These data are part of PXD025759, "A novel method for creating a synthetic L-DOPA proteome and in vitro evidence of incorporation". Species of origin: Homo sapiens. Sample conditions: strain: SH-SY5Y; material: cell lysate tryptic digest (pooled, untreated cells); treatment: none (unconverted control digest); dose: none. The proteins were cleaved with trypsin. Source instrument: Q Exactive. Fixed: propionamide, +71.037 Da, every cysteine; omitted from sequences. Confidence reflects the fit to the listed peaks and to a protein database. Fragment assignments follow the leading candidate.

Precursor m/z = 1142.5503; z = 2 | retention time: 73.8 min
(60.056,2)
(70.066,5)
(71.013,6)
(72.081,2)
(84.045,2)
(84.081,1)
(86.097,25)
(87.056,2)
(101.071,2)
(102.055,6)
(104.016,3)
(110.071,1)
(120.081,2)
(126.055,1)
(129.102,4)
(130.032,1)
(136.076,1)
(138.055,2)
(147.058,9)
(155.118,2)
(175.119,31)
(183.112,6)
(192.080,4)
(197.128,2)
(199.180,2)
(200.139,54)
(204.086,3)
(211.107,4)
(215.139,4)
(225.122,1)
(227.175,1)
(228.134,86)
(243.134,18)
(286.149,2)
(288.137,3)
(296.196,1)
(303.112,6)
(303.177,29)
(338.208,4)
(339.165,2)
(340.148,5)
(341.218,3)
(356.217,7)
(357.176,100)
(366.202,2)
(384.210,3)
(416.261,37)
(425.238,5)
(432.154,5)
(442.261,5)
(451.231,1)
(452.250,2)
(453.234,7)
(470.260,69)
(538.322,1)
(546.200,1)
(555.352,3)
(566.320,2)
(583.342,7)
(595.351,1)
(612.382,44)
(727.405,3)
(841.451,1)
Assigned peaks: 175.12 = y1+, 303.18 = y2+, 416.26 = y3+, 612.38 = y5+, 727.41 = y6+, 841.45 = y7+, 228.13 = b2+, 357.18 = b3+, 470.26 = b4+, 583.34 = b5+, 286.15 = y2-NH3+, 595.35 = y5-NH3+, 211.11 = b2-NH3+, 339.17 = b3-H2O+, 340.15 = b3-NH3+, 452.25 = b4-H2O+, 453.23 = b4-NH3+, 566.32 = b5-NH3+, 87.06 = a1+, 200.14 = a2+, 555.35 = a5+, 197.13 = PV internal, 199.18 = LI-CO internal, 215.14 = IE-CO internal, 225.12 = IE-H2O internal, 227.18 = LI internal, 243.13 = IE internal, 288.14 = IC internal, 303.11 = CQ internal, 338.21 = IEL-H2O internal, 341.22 = VLQ internal, 356.22 = IEL internal, 425.24 = DPVL internal, 432.15 = CQE internal, 546.20 = CQEN internal, 70.07 = Imm-P, 72.08 = Imm-V, 84.05 = Imm-E-H2O, 86.10 = Imm-L/I, 101.07 = Imm-Q, 102.06 = Imm-E
Potential peptides: {"NIELICQENEGENDPVLQR": "confident, 99%"}
PTMs: only the fixed ones
Theoretical neutral mass: 2283.0801 Da
Intensity explained: 91%
Backbone bonds with an ion: 10 of 18
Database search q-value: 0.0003
Organism: Homo sapiens